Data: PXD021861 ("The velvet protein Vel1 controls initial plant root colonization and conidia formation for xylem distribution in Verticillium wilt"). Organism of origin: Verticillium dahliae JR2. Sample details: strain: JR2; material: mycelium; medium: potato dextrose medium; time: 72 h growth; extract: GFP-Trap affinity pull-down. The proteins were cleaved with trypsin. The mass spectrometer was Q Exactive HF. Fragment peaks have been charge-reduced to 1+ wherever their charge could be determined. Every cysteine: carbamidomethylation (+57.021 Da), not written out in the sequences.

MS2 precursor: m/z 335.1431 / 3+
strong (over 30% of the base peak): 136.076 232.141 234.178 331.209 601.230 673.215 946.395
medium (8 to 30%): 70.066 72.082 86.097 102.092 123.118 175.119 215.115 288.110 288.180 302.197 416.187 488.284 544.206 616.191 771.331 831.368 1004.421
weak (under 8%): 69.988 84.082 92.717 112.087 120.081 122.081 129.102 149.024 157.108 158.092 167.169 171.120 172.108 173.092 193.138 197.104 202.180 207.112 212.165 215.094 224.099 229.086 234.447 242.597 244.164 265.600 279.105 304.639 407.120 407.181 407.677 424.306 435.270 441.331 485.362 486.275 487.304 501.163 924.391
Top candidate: GDYAIDVGR with a calcium ion in place of two protons (+37.947 Da) (unlocalised)
Estimated confidence: probable, 90%
Other candidates: none
Assigned peaks: {"immonium V": 72.08, "immonium L/I": 86.10, "immonium R-NH3": 112.09, "immonium Y": 136.08, "y1-H2O": 157.11, "y1-NH3": 158.09, "y1": 175.12, "y2-NH3": 215.12, "y2": 232.14, "y4²⁺": 242.60, "y3": 331.21, "y7-H2O²⁺": 407.18, "y7-NH3²⁺": 407.68, "y7²⁺": 416.19, "int(YAID[Cation:Ca])": 501.16, "b6": 673.22, "y7": 831.37, "y8": 946.40}